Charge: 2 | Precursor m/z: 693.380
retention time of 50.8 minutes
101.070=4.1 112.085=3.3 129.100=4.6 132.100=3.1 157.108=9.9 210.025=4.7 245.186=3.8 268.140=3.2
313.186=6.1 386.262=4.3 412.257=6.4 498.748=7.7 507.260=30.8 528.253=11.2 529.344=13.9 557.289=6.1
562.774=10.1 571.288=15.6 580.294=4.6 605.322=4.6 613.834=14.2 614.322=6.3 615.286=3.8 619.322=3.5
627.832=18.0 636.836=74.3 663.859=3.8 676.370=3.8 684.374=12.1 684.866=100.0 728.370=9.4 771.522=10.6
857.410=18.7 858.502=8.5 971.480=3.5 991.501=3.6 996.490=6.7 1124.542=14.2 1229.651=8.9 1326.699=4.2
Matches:
1. RGANESLERQIL: almost certain
Mods: none; Theoretical neutral mass: 1384.7423 Da; Explained intensity: 64%; Bonds covered: 8 of 11; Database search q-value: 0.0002; Protein: Alpha-internexin (INA, Q16352); Measured neutral mass: 1384.745 Da
Fragment assignments:
101.070 Imm-Q
112.085 Imm-R-NH3
132.100 y1
245.186 y2
268.140 b3-NH3
498.748 b9-NH3++
507.260 b9++
528.253 b5
529.344 y4
562.774 b10-NH3++
571.288 b10++
615.286 b6
619.322 b11-NH3++
627.832 b11++
684.374 p-H2O++
684.866 p-NH3++
728.370 b7
857.410 b8
858.502 y7
996.490 b9-NH3
1124.542 b10-NH3
1229.651 y11

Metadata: The sample was sourced from Homo sapiens. Recorded for this sample: material: prefrontal cortex, sarkosyl-insoluble filament extract; clinical group: FTLD-TDP type C; extract: sarkosyl-insoluble, chymotrypsin digest; fraction: 2. Digestion of the proteins employed chymotrypsin. Tandem mass spectra were obtained on Q Exactive Plus by means of HCD fragmentation.